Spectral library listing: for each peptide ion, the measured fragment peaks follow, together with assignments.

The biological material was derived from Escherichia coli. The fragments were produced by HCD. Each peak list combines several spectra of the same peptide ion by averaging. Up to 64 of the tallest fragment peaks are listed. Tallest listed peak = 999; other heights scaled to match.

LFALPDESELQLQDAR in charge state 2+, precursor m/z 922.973
1400.6680:999 [y12+]
1397.6649:95
1303.6145:88 [y11+]
1284.5784:87
1260.5863:75
1189.5721:94 [y10+ 13C]
1188.5863:132 [y10+]
1060.5363:61 [y9+ 13C]
1059.5466:123 [y9+]
972.5082:64 [y8+]
852.4814:82
843.4606:122 [y7+]
825.4381:996
808.4096:69
730.3841:85 [y6+]
700.8365:105 [y12++]
638.3493:56
625.3177:167
602.3243:76 [y5+]
542.3153:117
496.2762:301
489.2392:65 [y4+]
428.2136:83 [internal LQDA]
397.2084:426 [internal ALPD]
369.2141:160
365.2212:61
359.1951:155
349.1506:164
342.1307:61 [internal PDE]
332.1973:760 [b3+]
326.2079:80
312.1552:74
284.1245:307
278.1142:128
272.1715:68
263.1391:66
261.1603:585 [b2+]
246.1566:162 [y2+]
245.1091:76
244.1295:257
243.1343:183 [internal EL]
233.1655:186 [a2+]
230.1145:192
229.1550:212
229.1190:55
229.0974:115
226.1188:130
217.1363:96
215.1395:169 [internal EL-CO]
213.0869:121 [internal PD]
212.1032:59
211.1440:119 [internal LP]
201.1238:99
201.0874:60
197.1288:123
183.1495:127 [internal LP-CO]
175.1193:142 [y1+]
173.1289:80
171.1130:55
169.1338:106
155.0818:76
147.1129:77
136.0759:122
129.1024:120
Confidence: secure

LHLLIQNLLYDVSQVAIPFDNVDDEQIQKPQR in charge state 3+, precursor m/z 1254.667
2012.9714:107 [y17+]
1934.0828:145 [b17+]
1828.8909:999 [y15+]
1821.0110:90 [b16+]
1811.8413:98 [y15-NH3+]
1756.9120:101
1700.3687:66
1592.7482:80
1587.7719:81
1578.7812:72
1523.7841:78
1523.2590:79
1469.7198:122 [y12+]
1435.8097:112 [b12+]
1352.6508:99 [y23++]
1351.6161:115
1337.7515:70
1256.6049:135 [y10+]
1246.6089:71
1237.6014:96
1236.6206:79
1221.7194:107 [b10+]
1141.5820:118 [y9+]
1120.5364:122 [y19++]
1119.5425:115
1069.4950:91
1058.6770:142 [b9+]
1026.5585:116 [y8+]
974.5129:74
971.4816:98 [y16++]
945.5916:156 [b8+]
914.9456:535 [y15++]
875.4871:102 [b15++]
861.4487:63
825.9608:69 [b14++]
735.3694:69 [y12++]
718.4412:103 [b6+]
668.8813:76 [b11++]
656.3810:82 [y5+]
590.4033:142 [b5+]
575.1940:84
571.3046:52 [y9++]
535.2489:109
528.3242:78 [y4+]
484.1857:145
477.3184:168 [b4+]
415.1644:185
400.2305:288 [y3+]
364.2342:350 [b3+]
344.1273:177
331.1985:74
326.1171:82
Confidence: secure

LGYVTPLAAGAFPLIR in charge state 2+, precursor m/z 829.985
1325.8018:48 [y13+]
1226.7324:263 [y12+]
1182.7094:48
1125.6840:999 [y11+]
1028.6318:67 [y10+]
963.4781:38
915.5467:203 [y9+]
844.5088:230 [y8+]
813.4119:30
773.4715:205 [y7+]
716.4516:32 [y6+]
645.4137:46 [y5+]
613.8694:25 [y12++]
588.3154:47
563.3465:52 [y11++]
534.2958:42 [b5+]
516.2847:51 [b5-H2O+]
506.3009:35 [y10-NH3++]
498.3430:78 [y4+]
481.3149:31 [y4-NH3+]
435.2268:46
433.2477:30 [b4+]
421.2101:39 [internal GYVT]
417.2153:52
407.2312:48
405.2528:77 [a4+]
403.1994:68
390.2049:34
389.2204:27
372.1929:26
371.2305:30
360.1997:34
353.2206:38 [internal PLAA]
334.1781:250 [b3+]
320.1625:43 [internal GYV]
289.1570:36
282.1827:57 [internal PLA]
274.1893:41
272.1622:42
263.1405:31 [internal YV]
254.1511:29
244.1306:26
242.1507:33
235.1454:58 [internal YV-CO]
229.1192:110
221.0933:52 [internal GY]
215.1403:64
213.1605:28
211.1452:93 [internal PL]
201.1246:116 [internal VT]
199.1814:32
197.1292:27
193.0980:27 [internal GY-CO]
183.1503:99 [internal PL-CO]
175.1200:129 [y1+]
173.1292:34 [internal VT-CO]
171.1138:60 [b2+]
159.0922:32
147.1134:50
136.0765:503 [immonium Y]
130.0868:31
129.1030:82
125.0711:39
120.0815:74 [immonium F]
Confidence: secure